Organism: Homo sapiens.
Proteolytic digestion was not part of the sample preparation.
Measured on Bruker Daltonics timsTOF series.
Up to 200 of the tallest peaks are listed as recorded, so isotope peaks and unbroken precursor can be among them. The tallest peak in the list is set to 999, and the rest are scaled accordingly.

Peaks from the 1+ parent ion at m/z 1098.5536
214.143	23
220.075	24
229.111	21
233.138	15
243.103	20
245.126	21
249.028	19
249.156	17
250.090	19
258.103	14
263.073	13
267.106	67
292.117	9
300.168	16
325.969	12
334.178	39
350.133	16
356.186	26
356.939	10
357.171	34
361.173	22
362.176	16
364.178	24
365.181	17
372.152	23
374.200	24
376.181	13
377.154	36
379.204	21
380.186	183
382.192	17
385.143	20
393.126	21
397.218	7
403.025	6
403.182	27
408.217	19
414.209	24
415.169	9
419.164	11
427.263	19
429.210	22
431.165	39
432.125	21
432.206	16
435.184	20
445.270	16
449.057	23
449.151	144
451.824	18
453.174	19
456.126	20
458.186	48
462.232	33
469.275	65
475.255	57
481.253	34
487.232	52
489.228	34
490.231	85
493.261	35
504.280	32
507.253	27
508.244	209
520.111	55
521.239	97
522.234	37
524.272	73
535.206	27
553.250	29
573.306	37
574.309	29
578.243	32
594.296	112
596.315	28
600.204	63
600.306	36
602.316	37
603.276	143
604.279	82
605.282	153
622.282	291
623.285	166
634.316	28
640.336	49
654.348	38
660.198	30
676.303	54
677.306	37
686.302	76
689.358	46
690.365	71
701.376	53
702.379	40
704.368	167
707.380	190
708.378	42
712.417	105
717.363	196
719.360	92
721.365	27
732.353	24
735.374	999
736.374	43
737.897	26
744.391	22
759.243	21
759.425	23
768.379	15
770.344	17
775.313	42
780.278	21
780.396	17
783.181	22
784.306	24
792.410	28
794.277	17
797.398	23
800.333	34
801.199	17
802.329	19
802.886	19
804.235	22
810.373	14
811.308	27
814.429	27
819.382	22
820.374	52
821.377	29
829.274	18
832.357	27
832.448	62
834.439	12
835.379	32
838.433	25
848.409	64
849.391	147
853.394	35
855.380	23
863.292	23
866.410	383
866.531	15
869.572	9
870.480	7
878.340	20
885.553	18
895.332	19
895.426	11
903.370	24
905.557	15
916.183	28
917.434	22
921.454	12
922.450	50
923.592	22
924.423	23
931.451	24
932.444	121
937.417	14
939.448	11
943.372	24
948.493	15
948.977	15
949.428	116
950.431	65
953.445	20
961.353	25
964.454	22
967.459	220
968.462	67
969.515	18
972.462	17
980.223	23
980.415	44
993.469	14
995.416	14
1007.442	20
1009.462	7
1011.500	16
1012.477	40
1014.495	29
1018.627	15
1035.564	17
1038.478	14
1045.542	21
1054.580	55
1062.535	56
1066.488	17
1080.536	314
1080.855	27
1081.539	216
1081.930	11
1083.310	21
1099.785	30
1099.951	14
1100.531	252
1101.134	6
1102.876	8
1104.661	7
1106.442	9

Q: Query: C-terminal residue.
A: Leucine or isoleucine (L/I)

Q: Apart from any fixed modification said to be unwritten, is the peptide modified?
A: Nope.

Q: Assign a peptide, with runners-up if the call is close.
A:
  EHIQNIMTL | 0.99

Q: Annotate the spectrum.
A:
243.103 → int. QN
245.126 → int. IM
267.106 → b_2
356.186 → int. IQN
364.178 → y_3
379.204 → int. HIQ
380.186 → b_3
469.275 → int. IQNI
487.232 → int. QNIM
490.231 → b_4-H2O
508.244 → b_4
573.306 → y_5-H2O
574.309 → y_5-H2O iso1
594.296 → a_5
622.282 → b_5
623.285 → b_5 iso1
701.376 → y_6-H2O
702.379 → y_6-H2O iso1
707.380 → a_6
708.378 → a_6 iso1
717.363 → b_6-H2O
719.360 → y_6
735.374 → b_6
736.374 → b_6 iso1
814.429 → y_7-H2O
832.448 → y_7
848.409 → b_7-H2O
849.391 → b_7-NH3
866.410 → b_7
939.448 → a_8
949.428 → b_8-H2O
950.431 → b_8-H2O iso1
967.459 → b_8
968.462 → b_8 iso1
969.515 → y_8
1080.536 → p-H2O
1081.539 → p-H2O iso1

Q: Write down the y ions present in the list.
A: y3, y6, y7 and y8.

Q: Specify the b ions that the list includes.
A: b2, b3, b4, b5, b6, b7 and b8.